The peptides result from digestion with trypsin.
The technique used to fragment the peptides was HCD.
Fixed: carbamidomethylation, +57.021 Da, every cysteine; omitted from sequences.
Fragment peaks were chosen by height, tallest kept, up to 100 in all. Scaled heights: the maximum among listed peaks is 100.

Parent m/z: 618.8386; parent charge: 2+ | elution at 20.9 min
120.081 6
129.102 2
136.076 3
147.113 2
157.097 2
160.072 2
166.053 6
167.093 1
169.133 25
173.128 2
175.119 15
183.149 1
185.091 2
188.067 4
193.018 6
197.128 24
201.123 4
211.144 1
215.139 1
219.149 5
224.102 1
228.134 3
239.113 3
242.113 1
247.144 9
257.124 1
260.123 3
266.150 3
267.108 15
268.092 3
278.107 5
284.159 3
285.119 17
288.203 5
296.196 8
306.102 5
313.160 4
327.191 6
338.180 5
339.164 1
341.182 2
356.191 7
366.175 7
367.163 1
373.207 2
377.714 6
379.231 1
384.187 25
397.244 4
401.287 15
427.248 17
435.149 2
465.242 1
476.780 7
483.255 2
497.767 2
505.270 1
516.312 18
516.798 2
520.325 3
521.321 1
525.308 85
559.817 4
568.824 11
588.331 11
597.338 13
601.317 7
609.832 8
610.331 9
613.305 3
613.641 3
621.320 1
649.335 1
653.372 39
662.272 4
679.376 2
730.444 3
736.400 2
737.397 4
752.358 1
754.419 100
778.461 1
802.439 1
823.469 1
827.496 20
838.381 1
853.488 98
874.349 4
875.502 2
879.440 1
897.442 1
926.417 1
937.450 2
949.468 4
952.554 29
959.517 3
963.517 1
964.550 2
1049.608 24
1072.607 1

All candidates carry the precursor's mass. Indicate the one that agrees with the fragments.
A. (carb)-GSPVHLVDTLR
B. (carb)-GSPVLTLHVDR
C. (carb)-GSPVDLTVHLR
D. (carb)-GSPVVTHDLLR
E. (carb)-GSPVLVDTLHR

D, that is, (carb)-GSPVVTHDLLR. Matching b and y ions: 13 for A, 11 for B, 13 for C, 20 for D and 11 for E.

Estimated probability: 99%
Ions assigned: 157.097 [internal SP-CO], 160.072 [a2], 169.133 [internal PV-CO], 173.128 [internal VT-CO], 175.119 [y1], 185.091 [internal SP], 188.067 [b2], 197.128 [internal PV], 201.123 [internal VT], 239.113 [internal TH], 257.124 [a3], 266.150 [internal SPV-H2O], 267.108 [b3-H2O], 284.159 [internal SPV], 285.119 [b3], 288.203 [y2], 296.196 [internal PVV], 327.191 [y5^2], 338.180 [internal VTH], 356.191 [a4], 366.175 [b4-H2O], 377.714 [y6^2], 384.187 [b4], 397.244 [internal PVVT], 401.287 [y3], 427.248 [y7^2], 465.242 [b5-H2O], 476.780 [y8^2], 483.255 [b5], 516.312 [y4], 516.798 [y9-NH3^2], 525.308 [y9^2], 559.817 [y10-H2O^2], 568.824 [y10^2], 609.832 [precursor-H2O^2], 610.331 [precursor-H2O^2 iso1], 653.372 [y5], 737.397 [y6-NH3], 754.419 [y6], 853.488 [y7], 949.468 [b9], 952.554 [y8], 1049.608 [y9]